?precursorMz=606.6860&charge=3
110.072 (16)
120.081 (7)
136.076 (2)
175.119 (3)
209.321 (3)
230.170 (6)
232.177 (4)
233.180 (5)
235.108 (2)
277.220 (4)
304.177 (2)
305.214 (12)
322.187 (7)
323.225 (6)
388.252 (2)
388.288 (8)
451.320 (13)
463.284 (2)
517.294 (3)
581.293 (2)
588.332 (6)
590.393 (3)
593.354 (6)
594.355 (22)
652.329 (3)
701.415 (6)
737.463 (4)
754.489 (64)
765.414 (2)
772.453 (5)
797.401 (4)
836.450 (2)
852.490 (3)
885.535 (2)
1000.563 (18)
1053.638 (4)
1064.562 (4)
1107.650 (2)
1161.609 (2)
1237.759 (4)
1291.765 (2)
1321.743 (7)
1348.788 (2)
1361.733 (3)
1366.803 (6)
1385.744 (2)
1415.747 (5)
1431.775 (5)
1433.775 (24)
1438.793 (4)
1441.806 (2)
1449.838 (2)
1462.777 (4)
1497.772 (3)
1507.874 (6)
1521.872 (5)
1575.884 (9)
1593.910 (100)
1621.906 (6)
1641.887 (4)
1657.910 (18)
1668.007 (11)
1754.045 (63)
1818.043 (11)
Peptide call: (+304.21)-M(+15.99)EALALDFRK(+304.21)
Match confidence: confident, 99%
Close rivals: none close
Precursor mass error: -0.3 ppm
Matched intensity: 32%
Backbone bonds with an ion: 7 of 9
From protein: Carnitine O-palmitoyltransferase 1, muscle isoform (CPT1B, A0A9F2REA5)
Location: 204-213
Protein's organism: Python bivittatus
Neutral mass: 1817.036 Da
Order not shown by the fragments: L6-D7, F8-R9
Matched peaks:
451.320: y1
754.489: y3
1053.638: y6
1237.759: y8
1366.803: y9
581.293: b2
652.329: b3
765.414: b4
836.450: b5
1064.562: b7
590.393: y2-NH3
737.463: y3-NH3
852.490: y4-NH3
1348.788: y9-H2O
517.294: b2-CH4SO
588.332: b3-CH4SO
701.415: b4-CH4SO
772.453: b5-CH4SO
885.535: b6-CH4SO
1000.563: b7-CH4SO
1818.043: precursor
120.081: imm F
305.214: tag ion

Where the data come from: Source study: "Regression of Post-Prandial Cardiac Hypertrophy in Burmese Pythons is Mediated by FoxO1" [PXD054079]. organism=Python bivittatus. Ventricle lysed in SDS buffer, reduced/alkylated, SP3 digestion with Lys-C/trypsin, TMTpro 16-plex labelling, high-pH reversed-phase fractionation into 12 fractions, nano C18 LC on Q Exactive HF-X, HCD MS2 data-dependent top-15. Sample conditions: material: heart ventricle tissue; mixed: pooled feeding timepoints (TMT multiplex). Digestion: trypsin. Acquisition was done on Q Exactive HF-X. Processing: isotope clusters collapsed and converted to charge 1; other peaks left as measured.